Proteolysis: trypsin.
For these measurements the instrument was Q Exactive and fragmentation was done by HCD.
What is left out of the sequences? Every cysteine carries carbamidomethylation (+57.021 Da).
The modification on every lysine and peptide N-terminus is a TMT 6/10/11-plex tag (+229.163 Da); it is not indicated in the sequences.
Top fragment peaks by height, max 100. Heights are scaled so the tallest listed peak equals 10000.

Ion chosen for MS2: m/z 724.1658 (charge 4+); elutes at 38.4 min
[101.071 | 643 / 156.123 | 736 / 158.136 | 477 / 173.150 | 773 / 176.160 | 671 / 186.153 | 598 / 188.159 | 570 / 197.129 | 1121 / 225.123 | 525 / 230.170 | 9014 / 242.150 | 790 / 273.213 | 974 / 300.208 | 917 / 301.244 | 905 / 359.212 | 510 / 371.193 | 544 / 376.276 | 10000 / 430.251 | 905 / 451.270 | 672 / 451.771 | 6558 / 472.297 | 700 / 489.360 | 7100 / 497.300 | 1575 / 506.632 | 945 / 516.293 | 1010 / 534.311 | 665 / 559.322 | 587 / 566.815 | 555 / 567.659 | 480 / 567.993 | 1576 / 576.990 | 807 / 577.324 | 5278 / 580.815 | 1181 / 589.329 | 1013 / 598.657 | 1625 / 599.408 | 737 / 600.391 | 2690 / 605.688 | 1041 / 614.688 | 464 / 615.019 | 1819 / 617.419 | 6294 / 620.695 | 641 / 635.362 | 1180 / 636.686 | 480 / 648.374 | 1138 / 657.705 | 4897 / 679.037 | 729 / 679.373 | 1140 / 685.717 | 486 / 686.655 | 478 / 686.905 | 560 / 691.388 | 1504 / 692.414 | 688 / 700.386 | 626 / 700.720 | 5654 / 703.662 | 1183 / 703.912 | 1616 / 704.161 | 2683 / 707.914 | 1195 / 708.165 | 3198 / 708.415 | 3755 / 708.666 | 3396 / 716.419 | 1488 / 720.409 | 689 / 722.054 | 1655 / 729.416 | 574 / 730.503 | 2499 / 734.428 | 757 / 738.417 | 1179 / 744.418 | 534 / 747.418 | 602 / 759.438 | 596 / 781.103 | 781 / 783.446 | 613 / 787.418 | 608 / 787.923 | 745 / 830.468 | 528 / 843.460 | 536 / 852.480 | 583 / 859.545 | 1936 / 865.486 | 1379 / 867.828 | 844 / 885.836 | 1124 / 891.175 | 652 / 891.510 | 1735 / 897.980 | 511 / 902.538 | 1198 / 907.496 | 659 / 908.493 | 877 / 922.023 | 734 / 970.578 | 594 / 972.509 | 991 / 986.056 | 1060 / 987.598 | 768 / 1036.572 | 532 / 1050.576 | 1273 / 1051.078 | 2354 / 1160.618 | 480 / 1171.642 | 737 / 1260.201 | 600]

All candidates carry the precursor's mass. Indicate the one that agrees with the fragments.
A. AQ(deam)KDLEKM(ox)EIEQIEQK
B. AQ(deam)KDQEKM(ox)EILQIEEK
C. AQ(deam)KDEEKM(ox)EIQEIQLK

Best fit: C
Totals of matched b and y ions: 4 for A, 4 for B and 17 for C.

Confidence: 0.98
Interpreted peaks: 376.276 -> y1, 230.170 -> tag ion, 489.360 -> y2, 451.771 -> b4 2+, 617.419 -> y3, 708.415 -> parent-CH4SO 4+ isotope, 708.666 -> parent-CH4SO 4+ 2nd isotope, 708.165 -> parent-CH4SO 4+, 600.391 -> y3-NH3, 730.503 -> y4, 859.545 -> y5, 722.054 -> b12 3+, 598.657 -> b9 3+, 902.538 -> b4, 580.815 -> b6 2+, 679.373 -> b11 3+ isotope, 516.293 -> b5 2+, 273.213 -> a1, 506.632 -> b7 3+, 430.251 -> b2, 987.598 -> y6, 599.408 -> y3-H2O, 679.037 -> b11 3+, 101.071 -> immonium Q, 759.438 -> b7 2+, 970.578 -> y6-NH3, 371.193 -> int(EIQ), 1160.618 -> b6